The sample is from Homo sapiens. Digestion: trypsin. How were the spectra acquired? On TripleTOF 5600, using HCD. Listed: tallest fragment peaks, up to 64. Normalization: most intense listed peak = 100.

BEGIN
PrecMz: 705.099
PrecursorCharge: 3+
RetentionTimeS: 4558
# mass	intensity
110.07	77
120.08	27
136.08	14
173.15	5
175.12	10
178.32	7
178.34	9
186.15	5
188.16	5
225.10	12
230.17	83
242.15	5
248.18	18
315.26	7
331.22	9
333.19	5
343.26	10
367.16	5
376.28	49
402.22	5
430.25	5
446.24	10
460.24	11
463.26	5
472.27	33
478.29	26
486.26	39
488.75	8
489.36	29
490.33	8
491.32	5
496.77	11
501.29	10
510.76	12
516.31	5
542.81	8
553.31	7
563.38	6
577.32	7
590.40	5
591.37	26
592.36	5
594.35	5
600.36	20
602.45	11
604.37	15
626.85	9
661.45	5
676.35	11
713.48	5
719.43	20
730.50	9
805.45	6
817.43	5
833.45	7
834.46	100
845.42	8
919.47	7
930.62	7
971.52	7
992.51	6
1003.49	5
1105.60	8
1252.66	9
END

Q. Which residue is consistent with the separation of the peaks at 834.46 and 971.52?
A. The gap is 137.06, which matches histidine (H), residue mass 137.06.

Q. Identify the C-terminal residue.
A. Lysine (K).

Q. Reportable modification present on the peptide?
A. The answer is yes: a TMT 6/10/11-plex tag on the N-terminus and a TMT 6/10/11-plex tag on K14.

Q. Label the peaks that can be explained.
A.
y1	376.28
y2	489.36
y3	602.45
y4	730.50
y6	930.62
b1	331.22
b2	478.29
b3	591.37
b4	719.43
b5	834.46
b6	971.52
b6++	486.26
b7++	542.81
y4-NH3	713.48
b5-NH3	817.43
b9-H2O++	626.85
a3	563.38
IQ internal	242.15
H immonium	110.07
F immonium	120.08
intact tag	230.17

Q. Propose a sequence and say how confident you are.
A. [TMT6plex]-TFIQDHLVSLQILK[TMT6plex] - almost certain, 99%

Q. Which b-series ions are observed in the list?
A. b1, b2, b3, b4, b5, b6 and b7.

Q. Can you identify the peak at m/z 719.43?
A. The identity of the m/z 719.43 peak is b4: the first 4 residues (TFIQ), charge 1+.

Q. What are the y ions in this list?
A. y1, y2, y3, y4 and y6.